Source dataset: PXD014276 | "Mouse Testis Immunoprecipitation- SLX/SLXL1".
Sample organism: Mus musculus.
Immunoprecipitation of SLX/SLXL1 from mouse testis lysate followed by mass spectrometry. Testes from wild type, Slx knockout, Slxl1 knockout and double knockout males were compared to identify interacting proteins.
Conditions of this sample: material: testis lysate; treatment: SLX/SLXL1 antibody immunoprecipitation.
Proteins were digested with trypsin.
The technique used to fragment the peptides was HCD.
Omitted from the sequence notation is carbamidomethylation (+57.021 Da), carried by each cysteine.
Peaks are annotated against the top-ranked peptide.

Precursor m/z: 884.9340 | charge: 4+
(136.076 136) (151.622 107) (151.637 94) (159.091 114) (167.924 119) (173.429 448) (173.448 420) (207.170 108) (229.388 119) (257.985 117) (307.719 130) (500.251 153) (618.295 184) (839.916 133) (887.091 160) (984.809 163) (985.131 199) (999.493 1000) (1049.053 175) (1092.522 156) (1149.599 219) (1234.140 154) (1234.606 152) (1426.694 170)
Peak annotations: 618.295 is y6; 1149.599 is y11; 999.493 is y18 2+; 1049.053 is y19 2+; 1234.606 is y22 2+; 136.076 is Y immonium; 159.091 is W immonium
Suggested sequence: SSTGAVTTSNYANWVQ(deam)EKPDHLFTGLIGGTNNR
Posterior probability: 45%
Could also be: SSTGAVTTSNYAN(deam)WVQEKPDHLFTGLIGGTNNR [5%]
Localization is not certain.
Observed mass: 3535.707 Da